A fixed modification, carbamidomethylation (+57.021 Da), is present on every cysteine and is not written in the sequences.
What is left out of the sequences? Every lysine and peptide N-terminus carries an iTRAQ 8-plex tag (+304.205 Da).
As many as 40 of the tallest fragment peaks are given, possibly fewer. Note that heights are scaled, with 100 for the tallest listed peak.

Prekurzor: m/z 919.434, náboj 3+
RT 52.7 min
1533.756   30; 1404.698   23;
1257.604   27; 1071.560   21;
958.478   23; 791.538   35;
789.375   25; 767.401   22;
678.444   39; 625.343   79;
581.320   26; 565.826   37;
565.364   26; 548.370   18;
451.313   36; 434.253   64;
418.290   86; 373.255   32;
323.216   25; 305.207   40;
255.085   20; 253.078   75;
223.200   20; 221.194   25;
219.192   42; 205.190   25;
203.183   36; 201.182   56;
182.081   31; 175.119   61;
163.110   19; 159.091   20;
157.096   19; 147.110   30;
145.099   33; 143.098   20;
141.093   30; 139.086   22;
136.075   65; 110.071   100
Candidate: LFLLHSDFANDDCDFGCLHR
ID confidence: 90%
Chemical formula: C114[13C]7H178N33[15N]O36S2
Monoisotopic mass: 2755.2790 Da
Explained intensity: 28%
Bond coverage: 7 of 19
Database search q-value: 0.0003
Measured neutral mass: 2755.280 Da
Assigned peaks: Imm-H (110.071); y(1) (175.119); b(1) (418.290); b(2) (565.364); b(7)^2+ (565.826); b(3) (678.444); y(6) (789.375); b(4) (791.538)
Probably mixed in: EFWIAFDHDVVR, charge 2, m/z 919.48; its peaks: y(3) (373.255); b(2) (581.320); y(5) (625.343); b(3) (767.401); y(9) (1071.560); y(11) (1404.698)

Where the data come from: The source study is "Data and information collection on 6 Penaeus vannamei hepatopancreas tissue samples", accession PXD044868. Organism(s): Penaeus vannamei. Peptides were produced with trypsin as the protease. Instrument used: Q Exactive HF.